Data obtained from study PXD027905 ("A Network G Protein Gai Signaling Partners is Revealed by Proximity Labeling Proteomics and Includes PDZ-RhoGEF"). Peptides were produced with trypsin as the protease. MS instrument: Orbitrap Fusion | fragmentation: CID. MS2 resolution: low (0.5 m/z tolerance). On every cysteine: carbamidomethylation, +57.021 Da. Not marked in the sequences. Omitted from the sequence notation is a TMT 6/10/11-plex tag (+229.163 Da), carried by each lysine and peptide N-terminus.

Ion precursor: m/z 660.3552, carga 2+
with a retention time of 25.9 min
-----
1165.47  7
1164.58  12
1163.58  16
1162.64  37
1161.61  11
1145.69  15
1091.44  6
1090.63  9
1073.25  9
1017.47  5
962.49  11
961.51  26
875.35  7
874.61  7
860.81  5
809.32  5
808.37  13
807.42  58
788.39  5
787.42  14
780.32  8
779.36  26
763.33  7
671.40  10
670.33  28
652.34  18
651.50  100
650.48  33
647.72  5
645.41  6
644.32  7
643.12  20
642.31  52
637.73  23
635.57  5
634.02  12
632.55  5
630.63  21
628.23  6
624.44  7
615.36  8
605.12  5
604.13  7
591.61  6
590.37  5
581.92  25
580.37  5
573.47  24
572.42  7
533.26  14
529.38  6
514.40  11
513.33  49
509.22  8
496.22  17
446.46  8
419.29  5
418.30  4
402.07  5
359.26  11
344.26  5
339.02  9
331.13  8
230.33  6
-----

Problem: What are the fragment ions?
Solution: 331.13 = a1, 359.26 = b1, 418.30 = a2, 496.22 = y4-NH3, 513.33 = y4, 514.40 = y4 iso1, 533.26 = b3, 573.47 = b8^2, 642.31 = a4, 650.48 = y5, 651.50 = p-H2O^2, 670.33 = b4, 671.40 = b4 iso1, 787.42 = y6, 788.39 = y6 iso1, 807.42 = b5, 808.37 = b5 iso1, 874.61 = y7, 961.51 = y8, 962.49 = y8 iso1, 1017.47 = b7, 1145.69 = b8

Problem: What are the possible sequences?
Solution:
#1 ESSHHPLQR (0.99)